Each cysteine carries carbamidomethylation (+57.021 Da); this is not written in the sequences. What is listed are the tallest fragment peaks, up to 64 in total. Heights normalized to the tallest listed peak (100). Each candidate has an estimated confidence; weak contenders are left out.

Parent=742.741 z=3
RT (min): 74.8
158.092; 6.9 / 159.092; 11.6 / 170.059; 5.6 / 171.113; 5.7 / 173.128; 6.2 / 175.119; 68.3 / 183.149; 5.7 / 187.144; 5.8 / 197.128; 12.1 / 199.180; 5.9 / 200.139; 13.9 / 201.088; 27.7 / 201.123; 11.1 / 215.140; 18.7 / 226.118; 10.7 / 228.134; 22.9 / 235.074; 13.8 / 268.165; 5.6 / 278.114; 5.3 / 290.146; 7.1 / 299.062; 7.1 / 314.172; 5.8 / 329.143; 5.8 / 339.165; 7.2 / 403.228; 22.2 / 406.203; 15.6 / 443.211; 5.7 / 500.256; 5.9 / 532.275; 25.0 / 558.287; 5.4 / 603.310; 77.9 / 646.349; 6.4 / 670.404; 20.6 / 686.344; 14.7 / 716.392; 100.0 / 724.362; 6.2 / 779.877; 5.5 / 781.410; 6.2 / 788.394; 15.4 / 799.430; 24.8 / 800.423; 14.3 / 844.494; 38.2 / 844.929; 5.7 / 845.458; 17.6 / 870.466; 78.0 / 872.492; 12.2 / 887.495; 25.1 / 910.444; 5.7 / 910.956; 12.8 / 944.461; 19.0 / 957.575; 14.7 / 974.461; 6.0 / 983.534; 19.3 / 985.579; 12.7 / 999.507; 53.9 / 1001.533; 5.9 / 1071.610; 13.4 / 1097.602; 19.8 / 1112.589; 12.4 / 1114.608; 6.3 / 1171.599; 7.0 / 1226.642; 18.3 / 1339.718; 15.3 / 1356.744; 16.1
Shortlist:
  KQAEQTLAELNIK[Carbamyl]LAEIDR: high
Modified residues: carbamylation on K13; Monoisotopic mass: 2225.2016 Da; Neutral mass: 2225.201 Da; Stretches of unproven order: K1-T6
Peaks accounted for: [(158.09, "y(1)-NH3"), (175.12, "y(1)"), (187.14, "int. TL-CO"), (197.13, "int. TL-H2O"), (200.14, "int. LN-CO"), (201.09, "int. AE"), (215.14, "int. TL"), (228.13, "int. LN"), (290.15, "y(2)"), (314.17, "int. LAE"), (329.14, "int. QAE"), (403.23, "y(3)"), (500.26, "b(9)++"), (532.28, "y(4)"), (603.31, "y(5)"), (686.34, "b(6)"), (716.39, "y(6)"), (781.41, "b(7)-H2O"), (799.43, "b(7)"), (870.47, "b(8)"), (887.50, "y(7)"), (999.51, "b(9)"), (1097.60, "y(9)-NH3"), (1112.59, "b(10)"), (1114.61, "y(9)"), (1226.64, "b(11)"), (1339.72, "b(12)"), (1356.74, "y(11)")]

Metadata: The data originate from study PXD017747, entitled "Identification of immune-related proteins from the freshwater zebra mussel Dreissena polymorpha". The sample is from Dreissena polymorpha. The peptides result from digestion with trypsin. These spectra were measured on Q Exactive HF.